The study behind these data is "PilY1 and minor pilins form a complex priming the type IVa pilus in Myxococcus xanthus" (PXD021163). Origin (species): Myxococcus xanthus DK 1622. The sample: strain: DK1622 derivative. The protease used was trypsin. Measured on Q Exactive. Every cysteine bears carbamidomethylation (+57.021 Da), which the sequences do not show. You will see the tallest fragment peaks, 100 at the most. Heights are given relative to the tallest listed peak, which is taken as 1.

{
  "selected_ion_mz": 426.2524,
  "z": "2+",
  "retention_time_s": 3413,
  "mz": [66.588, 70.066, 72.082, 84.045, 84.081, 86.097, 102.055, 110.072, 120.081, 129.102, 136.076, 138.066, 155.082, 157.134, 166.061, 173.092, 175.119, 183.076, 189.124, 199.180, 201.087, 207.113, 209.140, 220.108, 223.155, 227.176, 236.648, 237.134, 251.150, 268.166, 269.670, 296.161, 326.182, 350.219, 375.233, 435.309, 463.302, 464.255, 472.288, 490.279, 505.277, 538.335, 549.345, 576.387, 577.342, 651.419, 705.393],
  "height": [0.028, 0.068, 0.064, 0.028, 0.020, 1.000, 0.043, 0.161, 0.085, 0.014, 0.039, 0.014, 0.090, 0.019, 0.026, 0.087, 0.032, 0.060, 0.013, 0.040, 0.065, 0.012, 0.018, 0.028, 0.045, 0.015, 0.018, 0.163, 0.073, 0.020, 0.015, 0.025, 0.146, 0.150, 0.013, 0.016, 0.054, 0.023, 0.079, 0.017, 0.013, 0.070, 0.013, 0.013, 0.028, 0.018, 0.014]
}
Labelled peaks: 72.08 imm V | 84.05 imm E-H2O | 86.10 imm L/I | 102.06 a1 | 110.07 imm H | 173.09 a2 | 183.08 b2-H2O | 189.12 y2 | 199.18 int. LL-CO | 201.09 b2 | 209.14 int. VH-CO | 223.16 int. HI-CO | 227.18 int. LL | 237.13 int. VH | 251.15 int. HI | 269.67 y5^2 | 296.16 b3-H2O | 326.18 y3 | 350.22 int. LVH | 463.30 int. LLVH | 538.34 y5 | 651.42 y6
Top hit: EALLVHIG
Posterior probability: 98%
Mods: none
Calculated monoisotopic mass: 850.4913 Da
Mass error: -1.2 ppm
Bond coverage: 4 of 7
Protein's organism: Myxococcus xanthus
Neutral mass: 850.490 Da
Residues the ladder does not order: E1-A2, L4-V5, I7-G8